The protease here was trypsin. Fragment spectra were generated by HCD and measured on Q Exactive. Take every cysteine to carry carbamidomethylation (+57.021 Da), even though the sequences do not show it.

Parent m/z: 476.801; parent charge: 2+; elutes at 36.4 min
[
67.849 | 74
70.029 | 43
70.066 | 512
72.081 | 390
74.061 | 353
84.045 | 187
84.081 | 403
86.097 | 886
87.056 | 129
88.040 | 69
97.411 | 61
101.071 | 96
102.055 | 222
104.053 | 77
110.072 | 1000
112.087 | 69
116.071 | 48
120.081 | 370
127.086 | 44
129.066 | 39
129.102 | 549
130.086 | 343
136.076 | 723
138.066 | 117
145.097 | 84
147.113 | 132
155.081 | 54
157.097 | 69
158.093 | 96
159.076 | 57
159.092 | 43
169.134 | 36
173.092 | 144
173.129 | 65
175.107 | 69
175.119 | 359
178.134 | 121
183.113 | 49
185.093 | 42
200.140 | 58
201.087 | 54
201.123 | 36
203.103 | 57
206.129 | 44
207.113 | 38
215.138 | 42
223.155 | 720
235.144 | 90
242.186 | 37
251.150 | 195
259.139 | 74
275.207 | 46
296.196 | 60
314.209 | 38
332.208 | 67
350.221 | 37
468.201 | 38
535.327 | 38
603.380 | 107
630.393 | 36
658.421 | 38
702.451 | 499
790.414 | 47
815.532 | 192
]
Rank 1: HIVTLLTR
Assignment confidence: 95%
Calculated mass: 951.5866 Da
Measured neutral mass: 951.587 Da
Order taken from the database: T4-T7
Marked peaks: 110.07 [imm H], 86.10 [imm L/I], 223.16 [a2], 702.45 [y6], 72.08 [imm V], 175.12 [y1], 74.06 [imm T], 251.15 [b2], 815.53 [y7], 603.38 [y5], 158.09 [y1-NH3], 259.14 [y2-NH3], 112.09 [imm R-NH3], 332.21 [b3-H2O], 173.13 [VT-CO internal], 296.20 [IVT-H2O internal], 183.11 [VT-H2O internal], 215.14 [TL internal], 314.21 [IVT internal], 350.22 [b3], 201.12 [VT internal]